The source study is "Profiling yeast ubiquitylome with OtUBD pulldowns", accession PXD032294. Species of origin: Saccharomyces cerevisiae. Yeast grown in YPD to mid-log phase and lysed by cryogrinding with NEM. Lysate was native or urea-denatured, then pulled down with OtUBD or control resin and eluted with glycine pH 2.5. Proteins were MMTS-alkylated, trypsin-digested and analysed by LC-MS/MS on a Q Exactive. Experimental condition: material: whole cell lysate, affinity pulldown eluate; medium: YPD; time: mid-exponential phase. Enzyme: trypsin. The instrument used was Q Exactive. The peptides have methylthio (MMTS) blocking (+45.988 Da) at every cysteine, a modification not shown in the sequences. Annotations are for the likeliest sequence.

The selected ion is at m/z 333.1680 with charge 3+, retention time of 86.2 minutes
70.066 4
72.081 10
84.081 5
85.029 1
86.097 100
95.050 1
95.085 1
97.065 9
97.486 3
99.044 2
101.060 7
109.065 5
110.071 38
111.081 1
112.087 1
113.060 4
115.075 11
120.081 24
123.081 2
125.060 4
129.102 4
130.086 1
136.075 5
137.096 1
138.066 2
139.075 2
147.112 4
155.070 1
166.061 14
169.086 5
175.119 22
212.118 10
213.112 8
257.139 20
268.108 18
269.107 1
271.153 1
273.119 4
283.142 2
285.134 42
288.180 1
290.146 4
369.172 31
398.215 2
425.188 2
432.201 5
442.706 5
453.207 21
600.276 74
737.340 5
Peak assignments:
* 175.119 = y1
* 290.146 = y2
* 453.207 = y3
* 600.276 = y4
* 737.340 = y5
* 369.172 = y5^2
* 442.706 = y6^2
* 398.215 = b3
* 273.119 = y2-NH3
* 257.139 = int FH-CO
* 285.134 = int FH
* 432.201 = int FHF
* 86.097 = imm L/I
* 110.071 = imm H
* 112.087 = imm R-NH3
* 120.081 = imm F
* 136.075 = imm Y
Peptide candidates:
- LFHFYDR (high, 99%)
Modified residues: none; Precursor mass error: +0.4 ppm; Matched intensity: 73%; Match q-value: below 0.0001; Taxon: Saccharomyces cerevisiae; Measured neutral mass: 996.482 Da